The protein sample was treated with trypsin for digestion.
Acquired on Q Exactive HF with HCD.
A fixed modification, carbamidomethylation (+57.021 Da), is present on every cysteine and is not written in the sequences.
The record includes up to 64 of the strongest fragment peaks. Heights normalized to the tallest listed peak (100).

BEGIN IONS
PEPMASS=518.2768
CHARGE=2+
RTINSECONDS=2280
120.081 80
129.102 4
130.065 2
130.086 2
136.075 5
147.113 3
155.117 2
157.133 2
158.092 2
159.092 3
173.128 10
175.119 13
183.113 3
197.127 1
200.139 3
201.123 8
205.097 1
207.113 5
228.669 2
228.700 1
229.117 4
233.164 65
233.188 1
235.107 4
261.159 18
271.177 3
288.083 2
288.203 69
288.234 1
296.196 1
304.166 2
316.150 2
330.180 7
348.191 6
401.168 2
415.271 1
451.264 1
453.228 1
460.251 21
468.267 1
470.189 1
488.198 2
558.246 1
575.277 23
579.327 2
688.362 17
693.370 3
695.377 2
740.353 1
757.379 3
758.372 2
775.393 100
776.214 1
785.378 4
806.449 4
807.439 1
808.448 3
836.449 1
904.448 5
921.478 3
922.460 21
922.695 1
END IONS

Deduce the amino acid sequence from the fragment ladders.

Since the precursor at m/z 518.2768 has charge 2+, its neutral mass is 1034.539 Da.

From a start of water plus a proton (19.018), the y ions read from the C-terminal end:
y1 175.119: +156.101 = R
y2 288.203: +113.084 = L/I
y4 460.251: +172.048 = possibly D + G
y5 575.277: +115.026 = D
y6 688.362: +113.085 = L/I
y7 775.393: +87.031 = S
y8 922.460: +147.067 = F
Intact peptide (MH+) less the final y ion: 113.09 = L/I

b ions read from the N-terminal end; the starting point is a proton (1.007):
b2 261.159: +260.152 = possibly F + L/I
b3 348.191: +87.032 = S

What the steps support is LFSLD[172.048]LR; they leave the rest open. Read L as L or I.

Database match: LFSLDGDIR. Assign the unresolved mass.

GD accounts for the 172.048 gap (calc. 172.048).
Whole peptide: calculated 1034.540 Da, measured 1034.539.

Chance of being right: 99%
Matched peaks: 120.081 immonium F; 158.092 y1-NH3; 173.128 int SL-CO; 175.119 y1; 183.113 int SL-H2O; 201.123 int SL; 207.113 int FS-CO; 229.117 int LD; 233.164 a2; 235.107 int FS; 261.159 b2; 271.177 y2-NH3; 288.083 int DGD; 288.203 y2; 316.150 int SLD; 330.180 b3-H2O; 348.191 b3; 401.168 int LDGD; 460.251 y4; 558.246 y5-NH3; 575.277 y5; 688.362 y6; 757.379 y7-H2O; 758.372 y7-NH3; 775.393 y7; 904.448 y8-H2O; 922.460 y8